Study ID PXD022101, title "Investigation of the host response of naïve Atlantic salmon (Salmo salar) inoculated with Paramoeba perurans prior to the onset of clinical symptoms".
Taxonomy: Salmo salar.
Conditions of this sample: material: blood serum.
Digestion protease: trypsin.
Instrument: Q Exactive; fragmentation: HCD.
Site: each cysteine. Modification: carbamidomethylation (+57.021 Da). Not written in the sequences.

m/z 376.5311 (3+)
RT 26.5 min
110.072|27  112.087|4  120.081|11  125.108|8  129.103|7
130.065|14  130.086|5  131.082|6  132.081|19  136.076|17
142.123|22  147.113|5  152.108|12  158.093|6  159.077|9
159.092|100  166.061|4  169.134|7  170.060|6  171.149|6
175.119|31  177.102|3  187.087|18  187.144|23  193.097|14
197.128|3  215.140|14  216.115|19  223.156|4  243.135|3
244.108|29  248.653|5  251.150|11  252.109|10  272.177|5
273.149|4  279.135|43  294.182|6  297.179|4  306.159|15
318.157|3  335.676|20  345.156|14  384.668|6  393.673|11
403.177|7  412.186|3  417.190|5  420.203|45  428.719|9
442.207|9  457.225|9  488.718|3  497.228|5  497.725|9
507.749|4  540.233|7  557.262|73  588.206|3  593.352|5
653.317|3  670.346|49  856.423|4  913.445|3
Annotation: 110.072 [Imm-H], 112.087 [Imm-R-NH3], 131.082 [internal TG-CO], 158.093 [y1-NH3], 159.077 [internal TG], 159.092 [Imm-W], 175.119 [y1], 187.144 [a2], 197.128 [b2-H2O], 215.140 [b2], 216.115 [internal GW-CO], 223.156 [internal LH-CO], 244.108 [internal GW], 251.150 [internal LH], 252.109 [internal HN], 279.135 [y4(2+)], 306.159 [y2], 335.676 [y5(2+)], 345.156 [internal TGW], 403.177 [y3-NH3], 420.203 [y3], 428.719 [y6(2+)], 457.225 [y7(2+)], 507.749 [y8(2+)], 540.233 [y4-NH3], 557.262 [y4], 653.317 [y5-NH3], 670.346 [y5], 856.423 [y6], 913.445 [y7]
Possible peptides:
- LTGWLHNMR	0.99
Modified residues: none | Chemical formula: C50H78N16O12S | Monoisotopic mass: 1126.5706 Da | Mass error: +0.8 ppm | Bonds covered: 8 of 8 | Protein match: Antithrombin-III (antithrombin, Q9PTA8) | Location: 324-332 | Protein's organism: Salmo salar | Observed mass: 1126.571 Da | Residues the ladder does not order: none